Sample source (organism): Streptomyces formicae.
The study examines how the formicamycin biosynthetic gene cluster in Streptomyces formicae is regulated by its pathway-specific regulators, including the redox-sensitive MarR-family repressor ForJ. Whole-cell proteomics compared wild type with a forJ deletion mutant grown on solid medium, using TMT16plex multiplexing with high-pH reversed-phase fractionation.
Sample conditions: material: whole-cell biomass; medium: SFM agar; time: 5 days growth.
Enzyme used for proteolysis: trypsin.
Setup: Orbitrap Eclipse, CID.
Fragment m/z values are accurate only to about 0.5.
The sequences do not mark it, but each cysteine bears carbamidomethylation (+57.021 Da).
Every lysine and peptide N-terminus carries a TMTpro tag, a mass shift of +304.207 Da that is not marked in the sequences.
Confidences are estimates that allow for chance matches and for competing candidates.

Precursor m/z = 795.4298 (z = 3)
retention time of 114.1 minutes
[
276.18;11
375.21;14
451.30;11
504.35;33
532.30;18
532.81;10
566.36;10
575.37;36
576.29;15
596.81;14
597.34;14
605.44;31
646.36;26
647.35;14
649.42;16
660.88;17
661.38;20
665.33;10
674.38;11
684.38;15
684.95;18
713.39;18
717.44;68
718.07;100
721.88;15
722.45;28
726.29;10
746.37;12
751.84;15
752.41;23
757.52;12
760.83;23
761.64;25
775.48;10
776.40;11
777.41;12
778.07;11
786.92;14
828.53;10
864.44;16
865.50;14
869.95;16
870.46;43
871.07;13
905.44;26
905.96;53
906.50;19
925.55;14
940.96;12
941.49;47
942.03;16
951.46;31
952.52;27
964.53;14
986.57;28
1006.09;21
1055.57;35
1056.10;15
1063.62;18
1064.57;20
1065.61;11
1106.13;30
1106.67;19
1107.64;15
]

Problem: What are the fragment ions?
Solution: 276.18 (y2); 375.21 (y3); 504.35 (y4); 575.37 (y5); 646.36 (y6); 864.44 (y8); 951.46 (y9); 1064.57 (y10); 532.81 (y10^2); 964.53 (b6); 1063.62 (b7); 660.88 (b9^2); 717.44 (b10^2); 760.83 (b11^2); 870.46 (b13^2); 905.96 (b14^2); 941.49 (b15^2); 776.40 (y14^2 or y7-NH3); 576.29 (y5 M+1); 647.35 (y6 M+1); 1065.61 (y10 M+1)

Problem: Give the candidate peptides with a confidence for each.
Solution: LTVNTMVEQLSAFAAEVTR
ID confidence: 99%
Competing matches: -

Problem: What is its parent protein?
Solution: Circadian input-output histidine kinase CikA (KY5_2675, A0A291Q895), residues 277 to 295.

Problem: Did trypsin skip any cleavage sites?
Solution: It has none.